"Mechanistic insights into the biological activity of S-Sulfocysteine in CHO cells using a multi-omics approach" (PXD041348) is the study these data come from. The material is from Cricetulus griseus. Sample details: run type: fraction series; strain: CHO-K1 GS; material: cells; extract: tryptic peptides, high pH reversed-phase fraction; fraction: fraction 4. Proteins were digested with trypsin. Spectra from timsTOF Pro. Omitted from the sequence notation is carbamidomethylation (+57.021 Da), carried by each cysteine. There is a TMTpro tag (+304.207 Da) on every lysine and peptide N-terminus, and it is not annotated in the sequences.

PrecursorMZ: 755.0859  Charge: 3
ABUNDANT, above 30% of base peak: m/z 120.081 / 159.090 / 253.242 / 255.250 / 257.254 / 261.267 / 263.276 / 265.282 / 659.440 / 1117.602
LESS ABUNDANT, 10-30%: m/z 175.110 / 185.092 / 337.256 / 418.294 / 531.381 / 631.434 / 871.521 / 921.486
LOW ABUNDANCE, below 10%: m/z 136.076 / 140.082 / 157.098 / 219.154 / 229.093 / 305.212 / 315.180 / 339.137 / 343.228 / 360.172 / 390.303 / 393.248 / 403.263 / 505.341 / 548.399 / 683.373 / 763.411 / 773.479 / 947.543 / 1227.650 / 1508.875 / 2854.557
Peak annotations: 763.411 = y6 | 921.486 = y8 +SA | 1117.602 = y10 +PV | 418.294 = b1 +L | 531.381 = b2 +L | 659.440 = b3 +Q | 871.521 = b5 +PD | 1227.650 = y11-H2O | 390.303 = a1 | 120.081 = Imm-F | 136.076 = Imm-Y | 305.212 = tag ion
Peptide call: LLQPDFQPVSASQLYPR 90%
PTMs: only the fixed ones; Molecular formula: C98[13C]7H164N24[15N]2O29; Monoisotopic mass: 2262.2333 Da; Mass error: +1.1 ppm; Share of listed intensity explained: 26%; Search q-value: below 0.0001; Observed mass: 2262.236 Da; Residues the ladder does not order: P4-D5, F6-Q7, P8-V9, S10-A11, S12-R17